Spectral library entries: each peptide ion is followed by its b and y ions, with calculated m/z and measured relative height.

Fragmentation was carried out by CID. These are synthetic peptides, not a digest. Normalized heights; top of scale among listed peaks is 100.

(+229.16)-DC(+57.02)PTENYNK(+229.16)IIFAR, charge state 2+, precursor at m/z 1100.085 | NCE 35
<pre>
505.228; 11 = b2
832.371; 11 = b5
847.435; 33 = b10²⁺
847.975; 33 = y12²⁺
927.990; 100 = y13²⁺
976.651; 11 = y6
977.511; 22 = b12²⁺
1013.029; 22 = b13²⁺
1090.693; 22 = y7
1367.800; 11 = y9
1693.862; 22 = b10
1694.943; 33 = y12
</pre>

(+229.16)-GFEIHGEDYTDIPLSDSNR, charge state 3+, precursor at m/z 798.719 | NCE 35
<pre>
376.194; 8 = y3
394.698; 2 = y7²⁺
407.226; 5 = b5²⁺
434.260; 1 = b2
435.737; 4 = b6²⁺
451.241; 1 = y8²⁺
491.221; 2 = y4
500.258; 6 = b7²⁺
508.754; 1 = y9²⁺
557.772; 15 = b8²⁺
559.278; 1 = y10²⁺
563.303; 12 = b3
578.253; 5 = y5
639.304; 14 = b9²⁺
640.810; 2 = y11²⁺
676.387; 15 = b4
689.827; 6 = b10²⁺
691.337; 3 = y6
698.323; 2 = y12²⁺
747.341; 100 = b11²⁺
762.844; 7 = y13²⁺
788.390; 37 = y7
803.883; 3 = b12²⁺
813.446; 9 = b5
852.409; 2 = b13²⁺
859.884; 3 = y15²⁺
870.467; 2 = b6
901.474; 12 = y8
908.951; 2 = b14²⁺
916.427; 7 = y16²⁺
952.467; 1 = b15²⁺
999.510; 1 = b7
1009.981; 3 = b16²⁺
1016.501; 9 = y9
1110.518; 3 = b18²⁺
1114.537; 2 = b8
1117.548; 9 = y10
1280.612; 5 = y11
1395.639; 2 = y12
1581.703; 2 = y14
</pre>

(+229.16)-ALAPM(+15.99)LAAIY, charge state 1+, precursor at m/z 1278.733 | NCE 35
<pre>
414.291; 7 = b2
485.328; 23 = b3
582.381; 1 = b4
729.417; 5 = b5
794.412; 12 = y7
842.501; 12 = b6
865.449; 1 = y8
913.538; 27 = b7
984.575; 54 = b8
1097.659; 100 = b9
</pre>

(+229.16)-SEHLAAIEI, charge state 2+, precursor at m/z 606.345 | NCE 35
<pre>
261.145; 1 = y2
348.698; 3 = b4²⁺
374.229; 2 = y3
384.216; 15 = b5²⁺
419.735; 70 = b6²⁺
476.277; 27 = b7²⁺
516.303; 1 = y5
540.798; 100 = b8²⁺
583.304; 4 = b3
696.388; 4 = b4
767.425; 6 = b5
838.462; 8 = b6
951.546; 8 = b7
</pre>

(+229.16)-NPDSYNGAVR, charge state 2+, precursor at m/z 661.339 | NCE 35
<pre>
274.187; 1 = y2
344.213; 56 = b1
345.224; 5 = y3
402.246; 13 = y4
441.266; 4 = b2
516.289; 6 = y5
556.293; 97 = b3
643.325; 26 = b4
679.352; 4 = y6
766.384; 100 = y7
806.388; 7 = b5
881.411; 2 = y8
920.431; 9 = b6
977.453; 7 = b7
978.464; 82 = y9
1048.490; 19 = b8
1147.558; 25 = b9
</pre>

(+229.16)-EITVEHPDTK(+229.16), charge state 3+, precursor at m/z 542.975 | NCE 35
<pre>
345.205; 36 = y4²⁺
359.213; 3 = b1
376.276; 7 = y1
413.735; 10 = y5²⁺
469.761; 86 = b6²⁺
472.297; 2 = b2
477.323; 35 = y2
478.256; 6 = y6²⁺
518.287; 2 = b7²⁺
527.790; 4 = y7²⁺
573.345; 4 = b3
575.801; 12 = b8²⁺
592.350; 16 = y3
626.325; 2 = b9²⁺
634.856; 3 = y9²⁺
672.413; 13 = b4
689.403; 100 = y4
801.456; 65 = b5
938.514; 24 = b6
</pre>

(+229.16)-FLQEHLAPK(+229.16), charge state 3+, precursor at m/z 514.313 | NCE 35
<pre>
237.168; 2 = y2²⁺
376.276; 30 = y1
377.239; 5 = b1
442.745; 6 = b5²⁺
462.279; 38 = y6²⁺
473.328; 100 = y2
490.323; 4 = b2
499.287; 75 = b6²⁺
526.309; 5 = y7²⁺
534.806; 70 = b7²⁺
544.366; 48 = y3
582.851; 22 = y8²⁺
583.332; 6 = b8²⁺
618.381; 16 = b3
657.450; 16 = y4
747.424; 19 = b4
884.483; 5 = b5
</pre>

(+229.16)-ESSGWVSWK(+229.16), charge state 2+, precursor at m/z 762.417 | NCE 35
<pre>
359.213; 27 = b1
376.276; 41 = y1
446.245; 16 = b2
533.277; 16 = b3
562.355; 42 = y2
590.298; 31 = b4
649.387; 100 = y3
776.378; 61 = b5
875.446; 65 = b6
934.535; 20 = y5
962.478; 33 = b7
991.556; 28 = y6
1078.588; 22 = y7
1148.557; 11 = b8
1165.620; 43 = y8
</pre>

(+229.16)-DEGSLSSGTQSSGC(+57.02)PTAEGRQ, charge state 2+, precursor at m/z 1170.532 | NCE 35
<pre>
345.197; 24 = b1
360.199; 22 = y3
474.240; 29 = b2
489.242; 10 = y4
531.261; 15 = b3
560.279; 13 = y5
618.293; 47 = b4
661.326; 5 = y6
731.377; 44 = b5
758.379; 67 = y7
818.409; 39 = b6
905.441; 20 = b7
918.410; 16 = y8
933.916; 1 = y19²⁺
962.463; 18 = b8
975.431; 39 = y9
998.437; 1 = y20²⁺
1062.463; 36 = y10
1063.510; 44 = b9
1097.498; 100 = b20²⁺
1149.495; 53 = y11
1191.569; 30 = b10
1277.554; 20 = y12
1278.601; 35 = b11
1365.633; 13 = b12
1378.602; 15 = y13
1422.655; 11 = b13
1435.623; 35 = y14
1522.655; 36 = y15
1582.685; 40 = b14
1609.687; 44 = y16
1679.738; 2 = b15
1722.771; 11 = y17
1780.786; 10 = b16
1809.803; 6 = y18
1851.823; 9 = b17
1866.825; 21 = y19
1980.865; 22 = b18
1995.867; 17 = y20
</pre>